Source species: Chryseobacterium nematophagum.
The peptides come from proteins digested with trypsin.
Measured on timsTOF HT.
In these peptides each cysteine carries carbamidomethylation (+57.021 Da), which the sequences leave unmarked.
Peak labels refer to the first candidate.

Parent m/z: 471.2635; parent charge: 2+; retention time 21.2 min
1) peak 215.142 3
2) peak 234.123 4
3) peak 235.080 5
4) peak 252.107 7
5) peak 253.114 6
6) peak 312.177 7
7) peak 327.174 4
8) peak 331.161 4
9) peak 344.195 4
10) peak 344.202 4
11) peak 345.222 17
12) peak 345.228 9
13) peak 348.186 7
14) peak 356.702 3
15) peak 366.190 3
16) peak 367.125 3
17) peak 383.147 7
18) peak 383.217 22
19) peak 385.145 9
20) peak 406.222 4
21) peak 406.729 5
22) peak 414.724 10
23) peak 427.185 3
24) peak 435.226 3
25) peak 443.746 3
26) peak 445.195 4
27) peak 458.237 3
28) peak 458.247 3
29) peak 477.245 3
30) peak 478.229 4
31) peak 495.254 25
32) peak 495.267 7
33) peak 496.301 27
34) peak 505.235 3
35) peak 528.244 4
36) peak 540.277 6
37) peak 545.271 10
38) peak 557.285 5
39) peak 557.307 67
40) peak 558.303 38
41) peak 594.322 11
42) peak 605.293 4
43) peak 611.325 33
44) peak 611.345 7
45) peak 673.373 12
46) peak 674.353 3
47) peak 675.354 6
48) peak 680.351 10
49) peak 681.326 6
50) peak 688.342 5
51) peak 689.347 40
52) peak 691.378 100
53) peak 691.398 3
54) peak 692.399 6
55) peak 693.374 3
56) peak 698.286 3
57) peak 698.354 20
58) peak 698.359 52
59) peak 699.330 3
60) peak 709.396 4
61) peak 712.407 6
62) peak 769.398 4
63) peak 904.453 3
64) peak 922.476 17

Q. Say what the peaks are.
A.
mz,ion
691.378,y6
495.254,y4
673.373,y6-H2O
594.322,y5
414.724,y7++
545.271,int. PVFNS
348.186,y3
331.161,y3-NH3
478.229,y4-NH3
344.195,int. PVF
458.237,int. PVFN
674.353,y6-NH3
477.245,y4-H2O

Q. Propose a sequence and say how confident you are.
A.
1. IHPVFNSK | 0.99

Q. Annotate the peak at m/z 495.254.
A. The ion observed at m/z 495.254 is y4. It represents the last 4 residues (FNSK), charge 1+.

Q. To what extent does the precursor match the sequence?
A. The calculated m/z comes out at 471.2638, for an error of -0.6 ppm.